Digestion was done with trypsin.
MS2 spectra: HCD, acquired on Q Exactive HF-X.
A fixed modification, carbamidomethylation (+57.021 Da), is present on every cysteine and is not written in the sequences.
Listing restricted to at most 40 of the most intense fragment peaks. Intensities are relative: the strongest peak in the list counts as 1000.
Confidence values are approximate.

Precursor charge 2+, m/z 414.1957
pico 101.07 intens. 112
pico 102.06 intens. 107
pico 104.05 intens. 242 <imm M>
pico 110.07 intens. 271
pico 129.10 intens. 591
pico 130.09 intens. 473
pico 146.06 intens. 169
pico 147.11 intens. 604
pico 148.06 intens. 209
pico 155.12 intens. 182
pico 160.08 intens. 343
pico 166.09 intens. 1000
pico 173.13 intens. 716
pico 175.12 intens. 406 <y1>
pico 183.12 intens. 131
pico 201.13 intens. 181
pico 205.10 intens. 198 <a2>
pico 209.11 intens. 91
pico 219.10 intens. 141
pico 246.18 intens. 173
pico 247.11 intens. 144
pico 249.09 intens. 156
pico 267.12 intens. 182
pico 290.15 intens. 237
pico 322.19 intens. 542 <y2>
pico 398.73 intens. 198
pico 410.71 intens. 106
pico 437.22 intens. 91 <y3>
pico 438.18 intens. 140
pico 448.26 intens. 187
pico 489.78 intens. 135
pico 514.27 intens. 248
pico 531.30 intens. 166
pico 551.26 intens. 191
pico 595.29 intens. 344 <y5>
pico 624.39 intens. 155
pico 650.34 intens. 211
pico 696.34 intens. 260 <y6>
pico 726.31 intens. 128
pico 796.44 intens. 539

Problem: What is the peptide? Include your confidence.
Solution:
1. MTSADFR 0.99

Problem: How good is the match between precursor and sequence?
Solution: Calculated m/z 414.1894 implies an error of +15.1 ppm.

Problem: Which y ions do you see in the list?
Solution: y1, y2, y3, y5 and y6.